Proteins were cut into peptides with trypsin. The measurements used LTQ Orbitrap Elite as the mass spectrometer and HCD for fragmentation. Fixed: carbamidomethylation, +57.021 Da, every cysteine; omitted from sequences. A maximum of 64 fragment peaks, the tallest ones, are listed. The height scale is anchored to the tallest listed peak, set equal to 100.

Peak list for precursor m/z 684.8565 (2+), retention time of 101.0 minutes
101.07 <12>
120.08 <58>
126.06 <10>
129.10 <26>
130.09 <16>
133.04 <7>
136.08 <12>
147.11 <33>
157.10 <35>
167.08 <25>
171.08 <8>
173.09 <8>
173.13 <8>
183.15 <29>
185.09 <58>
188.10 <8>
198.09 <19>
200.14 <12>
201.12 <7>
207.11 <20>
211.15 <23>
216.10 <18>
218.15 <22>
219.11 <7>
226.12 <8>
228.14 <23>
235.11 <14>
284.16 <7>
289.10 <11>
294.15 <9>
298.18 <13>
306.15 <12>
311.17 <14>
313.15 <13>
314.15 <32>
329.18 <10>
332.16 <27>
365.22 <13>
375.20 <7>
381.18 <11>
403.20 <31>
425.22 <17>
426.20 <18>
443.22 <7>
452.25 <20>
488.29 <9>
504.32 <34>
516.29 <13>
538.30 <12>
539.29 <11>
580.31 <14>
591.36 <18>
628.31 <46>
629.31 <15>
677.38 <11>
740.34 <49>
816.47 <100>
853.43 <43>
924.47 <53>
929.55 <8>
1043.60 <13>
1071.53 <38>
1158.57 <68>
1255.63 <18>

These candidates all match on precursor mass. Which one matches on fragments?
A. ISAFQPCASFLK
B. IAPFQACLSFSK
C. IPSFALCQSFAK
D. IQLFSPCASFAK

Choice C, IPSFALCQSFAK. Matched fragment ions of the b and y series: 4 for A, 3 for B, 15 for C and 6 for D.

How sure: near certain, 99%
Fragment annotation: y1 at 147.11, y2 at 218.15, y3 at 365.22, y4 at 452.25, y5 at 580.31, y6 at 740.34, y7 at 853.43, y8 at 924.47, y9 at 1071.53, y10 at 1158.57, y11 at 1255.63, y11 2+ at 628.31, b2 at 211.15, b3 at 298.18, b5 at 516.29, y1-H2O at 129.10, y1-NH3 at 130.09, y2-H2O at 200.14, y2-NH3 at 201.12, a2 at 183.15, a5 at 488.29, int. PS-CO at 157.10, int. PS-H2O at 167.08, int. PS at 185.09, int. QS-CO at 188.10, int. QS-H2O at 198.09, int. SF-CO at 207.11, int. QS at 216.10, int. FA at 219.11, int. SF at 235.11, int. CQ at 289.10, int. SFA at 306.15, int. PSF-H2O at 314.15, int. PSF at 332.16, int. PSFA at 403.20, imm(Q) at 101.07, imm(F) at 120.08, imm(C(cam)) at 133.04